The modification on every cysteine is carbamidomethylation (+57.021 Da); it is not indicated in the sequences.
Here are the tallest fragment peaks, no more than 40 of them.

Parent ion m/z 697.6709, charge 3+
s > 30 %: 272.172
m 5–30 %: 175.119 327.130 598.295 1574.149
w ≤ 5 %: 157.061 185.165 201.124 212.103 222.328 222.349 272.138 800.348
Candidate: YKESLGLGGGTDLSDPNDPR
Confidence: uncertain
Next best: none
Measured neutral mass: 2089.991 Da
Peak assignments: 175.12 [y1], 201.12 [internal SL], 212.10 [internal PN], 272.17 [y2], 327.13 [internal DPN], 598.30 [y5], 800.35 [y7]

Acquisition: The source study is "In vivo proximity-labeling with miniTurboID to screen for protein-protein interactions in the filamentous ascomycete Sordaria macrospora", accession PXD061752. Species: Sordaria macrospora. Sample details: material: mycelium, biotin affinity-enriched proteins; medium: Biomalt maize medium. The proteins underwent trypsin digestion. These spectra were measured on Q Exactive HF. Multiply charged fragments may be listed at their singly charged m/z, since the data were charge-deconvoluted.